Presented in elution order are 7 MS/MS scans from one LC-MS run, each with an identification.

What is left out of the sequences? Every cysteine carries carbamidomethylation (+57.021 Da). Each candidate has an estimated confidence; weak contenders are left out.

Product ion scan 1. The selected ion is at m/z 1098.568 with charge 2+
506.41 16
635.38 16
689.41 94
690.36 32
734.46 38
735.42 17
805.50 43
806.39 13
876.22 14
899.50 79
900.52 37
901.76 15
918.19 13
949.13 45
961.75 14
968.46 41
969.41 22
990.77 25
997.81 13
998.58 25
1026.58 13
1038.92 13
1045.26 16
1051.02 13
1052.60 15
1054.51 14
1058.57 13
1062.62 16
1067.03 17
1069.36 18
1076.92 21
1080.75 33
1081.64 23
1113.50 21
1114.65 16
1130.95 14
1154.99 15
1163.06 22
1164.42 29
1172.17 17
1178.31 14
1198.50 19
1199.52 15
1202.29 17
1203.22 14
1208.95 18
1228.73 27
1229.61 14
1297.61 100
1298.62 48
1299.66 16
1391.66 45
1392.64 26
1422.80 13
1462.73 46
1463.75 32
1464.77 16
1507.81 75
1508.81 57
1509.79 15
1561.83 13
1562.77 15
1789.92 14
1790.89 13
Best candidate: GLHVVEVAYDDVPIPNSPFK
Posterior probability: 99%
Other contenders: n/a
Modified residues: none | Monoisotopic mass: 2195.1263 Da
Fragment matches:
506.41 16 b(5)+
635.38 16 b(6)+
689.41 94 y(6)+
690.36 32 y(6)+ isotope
734.46 38 b(7)+
735.42 17 b(7)+ isotope
805.50 43 b(8)+
806.39 13 b(8)+ isotope
876.22 14 unknown
899.50 79 y(8)+
900.52 37 y(8)+ isotope
901.76 15 unknown
918.19 13 unknown
949.13 45 unknown
961.75 14 unknown
968.46 41 b(9)+
969.41 22 b(9)+ isotope
990.77 25 unknown
997.81 13 unknown
998.58 25 y(9)+
1026.58 13 unknown
1038.92 13 unknown
1045.26 16 unknown
1051.02 13 unknown
1052.60 15 unknown
1054.51 14 unknown
1058.57 13 unknown
1062.62 16 unknown
1067.03 17 unknown
1069.36 18 unknown
1076.92 21 unknown
1080.75 33 unknown
1081.64 23 unknown
1113.50 21 y(10)+
1114.65 16 y(10)+ isotope
1130.95 14 unknown
1154.99 15 unknown
1163.06 22 unknown
1164.42 29 unknown
1172.17 17 unknown
1178.31 14 unknown
1198.50 19 b(11)+
1199.52 15 b(11)+ isotope
1202.29 17 unknown
1203.22 14 unknown
1208.95 18 unknown
1228.73 27 y(11)+
1229.61 14 y(11)+ isotope
1297.61 100 b(12)+
1298.62 48 b(12)+ isotope
1299.66 16 unknown
1391.66 45 y(12)+
1392.64 26 y(12)+ isotope
1422.80 13 unknown
1462.73 46 y(13)+
1463.75 32 y(13)+ isotope
1464.77 16 unknown
1507.81 75 b(14)+
1508.81 57 b(14)+ isotope
1509.79 15 unknown
1561.83 13 y(14)+
1562.77 15 y(14)+ isotope
1789.92 14 y(16)+
1790.89 13 y(16)+ isotope

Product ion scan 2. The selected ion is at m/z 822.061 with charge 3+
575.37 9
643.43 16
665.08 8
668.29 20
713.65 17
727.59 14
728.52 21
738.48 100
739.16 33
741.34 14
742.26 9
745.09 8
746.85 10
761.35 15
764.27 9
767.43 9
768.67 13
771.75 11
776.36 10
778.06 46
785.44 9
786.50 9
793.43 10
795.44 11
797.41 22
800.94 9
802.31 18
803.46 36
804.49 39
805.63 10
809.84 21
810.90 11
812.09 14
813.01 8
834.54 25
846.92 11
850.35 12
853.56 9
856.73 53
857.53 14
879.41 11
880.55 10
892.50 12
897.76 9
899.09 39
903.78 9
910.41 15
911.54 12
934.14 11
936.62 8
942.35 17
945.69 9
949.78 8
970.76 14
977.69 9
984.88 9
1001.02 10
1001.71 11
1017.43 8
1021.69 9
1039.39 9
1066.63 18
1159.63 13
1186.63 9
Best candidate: VVHHEFTLGEEFELESFTGEK
Posterior probability: 99%
Other contenders: n/a
Modified residues: none | Monoisotopic mass: 2463.1594 Da
Fragment matches:
575.37 9 b(10)++
643.43 16 unknown
665.08 8 unknown
668.29 20 y(6)+
713.65 17 unknown
727.59 14 unknown
728.52 21 unknown
738.48 100 unknown
739.16 33 unknown
741.34 14 unknown
742.26 9 unknown
745.09 8 unknown
746.85 10 unknown
761.35 15 unknown
764.27 9 unknown
767.43 9 unknown
768.67 13 unknown
771.75 11 unknown
776.36 10 unknown
778.06 46 b(13)++
785.44 9 unknown
786.50 9 unknown
793.43 10 unknown
795.44 11 unknown
797.41 22 y(7)+
800.94 9 unknown
802.31 18 unknown
803.46 36 unknown
804.49 39 unknown
805.63 10 unknown
809.84 21 unknown
810.90 11 unknown
812.09 14 unknown
813.01 8 unknown
834.54 25 b(14)++
846.92 11 unknown
850.35 12 b(7)+
853.56 9 unknown
856.73 53 unknown
857.53 14 unknown
879.41 11 unknown
880.55 10 unknown
892.50 12 unknown
897.76 9 unknown
899.09 39 b(15)++
903.78 9 unknown
910.41 15 y(8)+
911.54 12 unknown
934.14 11 unknown
936.62 8 unknown
942.35 17 b(16)++
945.69 9 unknown
949.78 8 unknown
970.76 14 unknown
977.69 9 unknown
984.88 9 unknown
1001.02 10 unknown
1001.71 11 unknown
1017.43 8 unknown
1021.69 9 unknown
1039.39 9 y(9)+
1066.63 18 b(18)++
1159.63 13 b(20)++
1186.63 9 y(10)+

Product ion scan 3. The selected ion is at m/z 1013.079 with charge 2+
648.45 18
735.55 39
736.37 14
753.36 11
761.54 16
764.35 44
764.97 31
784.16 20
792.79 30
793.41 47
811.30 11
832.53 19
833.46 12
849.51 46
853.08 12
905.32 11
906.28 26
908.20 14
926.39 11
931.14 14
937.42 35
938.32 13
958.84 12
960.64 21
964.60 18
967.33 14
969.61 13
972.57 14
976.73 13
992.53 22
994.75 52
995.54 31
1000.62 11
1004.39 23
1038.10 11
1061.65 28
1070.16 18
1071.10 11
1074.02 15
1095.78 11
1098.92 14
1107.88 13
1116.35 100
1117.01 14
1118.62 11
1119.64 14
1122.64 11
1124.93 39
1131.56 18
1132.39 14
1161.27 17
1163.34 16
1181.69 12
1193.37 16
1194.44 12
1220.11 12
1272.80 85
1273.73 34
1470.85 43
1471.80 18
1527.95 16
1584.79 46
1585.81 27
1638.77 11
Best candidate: LTLLGGPTPNTGAALNFVLR
Posterior probability: 99%
Other contenders: n/a
Modified residues: none | Monoisotopic mass: 2024.1419 Da
Fragment matches:
648.45 18 y(5)+
735.55 39 b(8)-H2O+
736.37 14 b(8)-H2O+ isotope
753.36 11 b(8)+
761.54 16 y(6)+
764.35 44 y(15)++
764.97 31 unknown
784.16 20 unknown
792.79 30 unknown
793.41 47 y(16)++
811.30 11 unknown
832.53 19 y(7)+ or b(9)-H2O+
833.46 12 unknown
849.51 46 y(17)++
853.08 12 unknown
905.32 11 unknown
906.28 26 y(18)++
908.20 14 unknown
926.39 11 unknown
931.14 14 unknown
937.42 35 unknown
938.32 13 unknown
958.84 12 unknown
960.64 21 y(9)+
964.60 18 b(10)+
967.33 14 unknown
969.61 13 unknown
972.57 14 unknown
976.73 13 unknown
992.53 22 unknown
994.75 52 unknown
995.54 31 unknown
1000.62 11 unknown
1004.39 23 p-H2O++
1038.10 11 unknown
1061.65 28 y(10)+
1070.16 18 unknown
1071.10 11 unknown
1074.02 15 unknown
1095.78 11 unknown
1098.92 14 unknown
1107.88 13 unknown
1116.35 100 unknown
1117.01 14 unknown
1118.62 11 unknown
1119.64 14 unknown
1122.64 11 b(12)+
1124.93 39 unknown
1131.56 18 unknown
1132.39 14 unknown
1161.27 17 unknown
1163.34 16 unknown
1181.69 12 unknown
1193.37 16 unknown
1194.44 12 unknown
1220.11 12 unknown
1272.80 85 y(12)+
1273.73 34 y(12)+ isotope
1470.85 43 y(14)+
1471.80 18 y(14)+ isotope
1527.95 16 y(15)+
1584.79 46 y(16)+
1585.81 27 y(16)+ isotope
1638.77 11 b(17)+

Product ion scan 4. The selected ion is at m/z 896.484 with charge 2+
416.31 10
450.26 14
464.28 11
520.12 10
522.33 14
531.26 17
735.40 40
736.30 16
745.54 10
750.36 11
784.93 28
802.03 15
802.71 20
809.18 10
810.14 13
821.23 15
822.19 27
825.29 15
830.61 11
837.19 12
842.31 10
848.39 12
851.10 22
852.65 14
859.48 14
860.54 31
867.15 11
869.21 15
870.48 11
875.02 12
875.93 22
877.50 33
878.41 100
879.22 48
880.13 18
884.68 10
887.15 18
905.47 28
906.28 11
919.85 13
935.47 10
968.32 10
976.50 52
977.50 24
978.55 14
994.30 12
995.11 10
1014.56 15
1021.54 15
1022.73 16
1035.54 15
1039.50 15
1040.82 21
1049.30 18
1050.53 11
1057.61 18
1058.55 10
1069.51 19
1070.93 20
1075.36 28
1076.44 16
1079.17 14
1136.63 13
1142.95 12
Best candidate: STTLSNLVAGLGFDLQR
Posterior probability: 99%
Other contenders: n/a
Modified residues: none | Monoisotopic mass: 1790.9527 Da
Fragment matches:
416.31 10 y(3)+
450.26 14 unknown
464.28 11 unknown
520.12 10 unknown
522.33 14 unknown
531.26 17 y(4)+
735.40 40 y(6)+
736.30 16 y(6)+ isotope
745.54 10 unknown
750.36 11 unknown
784.93 28 unknown
802.03 15 unknown
802.71 20 unknown
809.18 10 unknown
810.14 13 unknown
821.23 15 unknown
822.19 27 unknown
825.29 15 unknown
830.61 11 unknown
837.19 12 unknown
842.31 10 unknown
848.39 12 y(7)+
851.10 22 unknown
852.65 14 unknown
859.48 14 unknown
860.54 31 unknown
867.15 11 unknown
869.21 15 unknown
870.48 11 b(9)-NH3+
875.02 12 unknown
875.93 22 unknown
877.50 33 unknown
878.41 100 unknown
879.22 48 unknown
880.13 18 unknown
884.68 10 unknown
887.15 18 unknown
905.47 28 y(8)+
906.28 11 y(8)+ isotope
919.85 13 unknown
935.47 10 unknown
968.32 10 unknown
976.50 52 y(9)+
977.50 24 y(9)+ isotope
978.55 14 unknown
994.30 12 unknown
995.11 10 unknown
1014.56 15 unknown
1021.54 15 unknown
1022.73 16 unknown
1035.54 15 unknown
1039.50 15 unknown
1040.82 21 unknown
1049.30 18 unknown
1050.53 11 unknown
1057.61 18 b(11)+
1058.55 10 unknown
1069.51 19 unknown
1070.93 20 unknown
1075.36 28 unknown
1076.44 16 unknown
1079.17 14 unknown
1136.63 13 unknown
1142.95 12 unknown

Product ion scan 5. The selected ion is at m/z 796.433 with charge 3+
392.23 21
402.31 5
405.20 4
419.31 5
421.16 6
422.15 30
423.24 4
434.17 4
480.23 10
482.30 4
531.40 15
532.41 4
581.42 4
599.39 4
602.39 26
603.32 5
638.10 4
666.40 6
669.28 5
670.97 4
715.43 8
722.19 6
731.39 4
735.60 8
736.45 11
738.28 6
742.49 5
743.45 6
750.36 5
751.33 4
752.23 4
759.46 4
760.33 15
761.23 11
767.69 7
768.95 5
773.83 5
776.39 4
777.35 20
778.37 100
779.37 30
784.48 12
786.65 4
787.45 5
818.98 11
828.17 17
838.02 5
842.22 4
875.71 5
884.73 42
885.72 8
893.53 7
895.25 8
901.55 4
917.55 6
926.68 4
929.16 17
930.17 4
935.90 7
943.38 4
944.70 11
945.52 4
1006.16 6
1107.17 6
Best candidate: EITGVVSQEPVLFATTIAENIR
Posterior probability: 90%
Other contenders: n/a
Modified residues: none | Monoisotopic mass: 2386.2744 Da
Fragment matches:
392.23 21 unknown
402.31 5 y(3)+
405.20 4 unknown
419.31 5 unknown
421.16 6 unknown
422.15 30 unknown
423.24 4 unknown
434.17 4 unknown
480.23 10 unknown
482.30 4 b(5)-H2O+
531.40 15 y(4)+
532.41 4 y(4)+ isotope
581.42 4 b(6)-H2O+
599.39 4 b(6)+
602.39 26 y(5)+
603.32 5 y(5)+ isotope
638.10 4 unknown
666.40 6 unknown
669.28 5 unknown
670.97 4 unknown
715.43 8 y(6)+
722.19 6 unknown
731.39 4 unknown
735.60 8 unknown
736.45 11 unknown
738.28 6 unknown
742.49 5 unknown
743.45 6 unknown
750.36 5 unknown
751.33 4 unknown
752.23 4 unknown
759.46 4 unknown
760.33 15 unknown
761.23 11 unknown
767.69 7 unknown
768.95 5 unknown
773.83 5 unknown
776.39 4 unknown
777.35 20 b(15)-H2O++
778.37 100 unknown
779.37 30 unknown
784.48 12 unknown
786.65 4 unknown
787.45 5 y(14)++
818.98 11 unknown
828.17 17 b(16)-H2O++
838.02 5 unknown
842.22 4 unknown
875.71 5 unknown
884.73 42 b(17)-H2O++
885.72 8 unknown
893.53 7 unknown
895.25 8 unknown
901.55 4 unknown
917.55 6 y(8)+
926.68 4 unknown
929.16 17 b(18)++
930.17 4 unknown
935.90 7 unknown
943.38 4 b(9)+
944.70 11 y(17)++
945.52 4 unknown
1006.16 6 unknown
1107.17 6 unknown

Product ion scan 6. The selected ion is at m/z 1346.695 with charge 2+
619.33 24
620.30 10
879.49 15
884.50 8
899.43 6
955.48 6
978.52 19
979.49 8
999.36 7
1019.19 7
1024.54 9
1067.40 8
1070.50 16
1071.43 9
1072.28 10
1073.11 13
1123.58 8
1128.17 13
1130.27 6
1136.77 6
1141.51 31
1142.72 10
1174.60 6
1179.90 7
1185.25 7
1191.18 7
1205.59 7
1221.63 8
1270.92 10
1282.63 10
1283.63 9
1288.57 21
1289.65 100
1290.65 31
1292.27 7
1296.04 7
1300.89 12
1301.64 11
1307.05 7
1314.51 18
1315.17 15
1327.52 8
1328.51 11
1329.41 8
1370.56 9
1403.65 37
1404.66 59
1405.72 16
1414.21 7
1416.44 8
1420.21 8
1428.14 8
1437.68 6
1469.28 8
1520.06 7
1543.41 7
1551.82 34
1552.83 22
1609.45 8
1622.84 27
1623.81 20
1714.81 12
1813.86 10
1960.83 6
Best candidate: AADKAELEEIAFDPTLVFIPAEFR
Posterior probability: 90%
Other contenders: n/a
Modified residues: none | Monoisotopic mass: 2691.3796 Da
Fragment matches:
619.33 24 y(5)+
620.30 10 y(5)+ isotope
879.49 15 y(7)+
884.50 8 unknown
899.43 6 unknown
955.48 6 unknown
978.52 19 y(8)+
979.49 8 y(8)+ isotope
999.36 7 unknown
1019.19 7 unknown
1024.54 9 unknown
1067.40 8 unknown
1070.50 16 b(10)+
1071.43 9 b(10)+ isotope
1072.28 10 unknown
1073.11 13 unknown
1123.58 8 b(11)-H2O+
1128.17 13 unknown
1130.27 6 unknown
1136.77 6 unknown
1141.51 31 b(11)+
1142.72 10 unknown
1174.60 6 y(10)-H2O+
1179.90 7 unknown
1185.25 7 unknown
1191.18 7 unknown
1205.59 7 unknown
1221.63 8 unknown
1270.92 10 unknown
1282.63 10 unknown
1283.63 9 unknown
1288.57 21 b(12)+
1289.65 100 y(11)+
1290.65 31 y(11)+ isotope
1292.27 7 unknown
1296.04 7 unknown
1300.89 12 unknown
1301.64 11 unknown
1307.05 7 unknown
1314.51 18 unknown
1315.17 15 unknown
1327.52 8 unknown
1328.51 11 unknown
1329.41 8 unknown
1370.56 9 unknown
1403.65 37 b(13)+
1404.66 59 y(12)+
1405.72 16 y(12)+ isotope
1414.21 7 unknown
1416.44 8 unknown
1420.21 8 unknown
1428.14 8 unknown
1437.68 6 unknown
1469.28 8 unknown
1520.06 7 unknown
1543.41 7 unknown
1551.82 34 y(13)+
1552.83 22 y(13)+ isotope
1609.45 8 unknown
1622.84 27 y(14)+
1623.81 20 y(14)+ isotope
1714.81 12 b(16)+
1813.86 10 b(17)+
1960.83 6 b(18)+

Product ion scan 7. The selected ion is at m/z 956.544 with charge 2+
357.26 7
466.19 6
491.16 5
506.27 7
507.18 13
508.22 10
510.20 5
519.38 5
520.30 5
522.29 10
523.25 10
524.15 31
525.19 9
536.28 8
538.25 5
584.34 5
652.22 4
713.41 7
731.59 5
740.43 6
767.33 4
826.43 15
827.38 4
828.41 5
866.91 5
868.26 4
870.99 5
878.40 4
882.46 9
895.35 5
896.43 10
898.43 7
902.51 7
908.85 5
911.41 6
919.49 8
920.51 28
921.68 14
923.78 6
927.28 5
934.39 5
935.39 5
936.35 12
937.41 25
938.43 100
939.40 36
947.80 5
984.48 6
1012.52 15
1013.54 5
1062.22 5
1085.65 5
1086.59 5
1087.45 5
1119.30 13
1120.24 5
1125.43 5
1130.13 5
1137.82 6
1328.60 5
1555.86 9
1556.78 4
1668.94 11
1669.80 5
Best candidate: SASLLLDSIWLENILPK
Posterior probability: 90%
Other contenders: n/a
Modified residues: none | Monoisotopic mass: 1911.0717 Da
Fragment matches:
357.26 7 y(3)+
466.19 6 unknown
491.16 5 unknown
506.27 7 unknown
507.18 13 y(8)++
508.22 10 unknown
510.20 5 unknown
519.38 5 unknown
520.30 5 unknown
522.29 10 unknown
523.25 10 unknown
524.15 31 unknown
525.19 9 unknown
536.28 8 unknown
538.25 5 unknown
584.34 5 y(5)+
652.22 4 unknown
713.41 7 y(6)+
731.59 5 unknown
740.43 6 unknown
767.33 4 unknown
826.43 15 y(7)+
827.38 4 y(7)+ isotope
828.41 5 unknown
866.91 5 unknown
868.26 4 unknown
870.99 5 unknown
878.40 4 unknown
882.46 9 b(9)-H2O+
895.35 5 unknown
896.43 10 unknown
898.43 7 unknown
902.51 7 unknown
908.85 5 unknown
911.41 6 unknown
919.49 8 unknown
920.51 28 unknown
921.68 14 unknown
923.78 6 unknown
927.28 5 unknown
934.39 5 unknown
935.39 5 unknown
936.35 12 unknown
937.41 25 unknown
938.43 100 unknown
939.40 36 unknown
947.80 5 unknown
984.48 6 unknown
1012.52 15 y(8)+
1013.54 5 y(8)+ isotope
1062.22 5 unknown
1085.65 5 unknown
1086.59 5 b(10)+
1087.45 5 unknown
1119.30 13 unknown
1120.24 5 unknown
1125.43 5 unknown
1130.13 5 unknown
1137.82 6 unknown
1328.60 5 b(12)+
1555.86 9 b(14)+
1556.78 4 b(14)+ isotope
1668.94 11 b(15)+
1669.80 5 b(15)+ isotope

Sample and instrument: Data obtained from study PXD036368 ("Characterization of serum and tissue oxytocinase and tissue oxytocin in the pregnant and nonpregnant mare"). Sample organism: Equus caballus. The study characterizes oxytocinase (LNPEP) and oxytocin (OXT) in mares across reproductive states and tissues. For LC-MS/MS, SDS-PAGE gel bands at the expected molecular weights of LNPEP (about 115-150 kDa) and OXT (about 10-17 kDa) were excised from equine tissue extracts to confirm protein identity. Tissue homogenized in RIPA buffer, SDS-PAGE, gel bands excised, in-gel trypsin digestion; nanoLC on PepMap C18 with a 60 min gradient, Orbitrap Fusion positive mode, DDA with CID ion-trap MS/MS. The proteins were cleaved with trypsin. Instrument of acquisition: Orbitrap Fusion. Fragment m/z values are accurate only to about 0.5.